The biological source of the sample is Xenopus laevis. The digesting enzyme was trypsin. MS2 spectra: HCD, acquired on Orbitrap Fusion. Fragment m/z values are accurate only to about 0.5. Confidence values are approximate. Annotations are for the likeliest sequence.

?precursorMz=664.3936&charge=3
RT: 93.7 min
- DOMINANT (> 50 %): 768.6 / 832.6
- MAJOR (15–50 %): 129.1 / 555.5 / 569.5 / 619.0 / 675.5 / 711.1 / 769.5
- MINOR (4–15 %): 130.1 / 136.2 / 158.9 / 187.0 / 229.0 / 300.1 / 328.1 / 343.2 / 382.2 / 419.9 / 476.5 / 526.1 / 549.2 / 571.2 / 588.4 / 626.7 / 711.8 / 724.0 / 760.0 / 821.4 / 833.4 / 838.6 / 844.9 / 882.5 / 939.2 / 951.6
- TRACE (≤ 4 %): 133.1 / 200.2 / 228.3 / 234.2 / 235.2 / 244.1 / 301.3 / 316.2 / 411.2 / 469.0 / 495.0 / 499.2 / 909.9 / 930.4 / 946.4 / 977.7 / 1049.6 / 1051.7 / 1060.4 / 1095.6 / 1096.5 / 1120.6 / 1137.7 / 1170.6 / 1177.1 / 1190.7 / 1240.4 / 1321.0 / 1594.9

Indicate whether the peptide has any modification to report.
Yes, it bears acetylation on the N-terminus.

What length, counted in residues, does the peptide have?
The peptide is 18 residues long.

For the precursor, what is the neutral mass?
1990.159 Da [(m/z − 1.00728) × 3].

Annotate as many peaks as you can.
ion	m/z
y7	838.6
y7++	419.9
y8	951.6
y8++	476.5
y9++	526.1
y10	1137.7
y10++	569.5
y11++	619.0
y12++	675.5
y13++	711.1
y14++	768.6
y15++	832.6
y15+++	555.5
y17+++	626.7
b2	229.0
b3	328.1
b5	571.2
y7-NH3	821.4
b14-H2O++	724.0
a3	300.1

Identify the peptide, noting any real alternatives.
(ac)-ADVKDALVSVLPTIRVPR - confident, 99%

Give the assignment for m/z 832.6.
The ion observed at m/z 832.6 is y15++. It represents the last 15 residues (KDALVSVLPTIRVPR), charge 2+.

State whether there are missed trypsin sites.
The peptide has 2, after K4 and R15.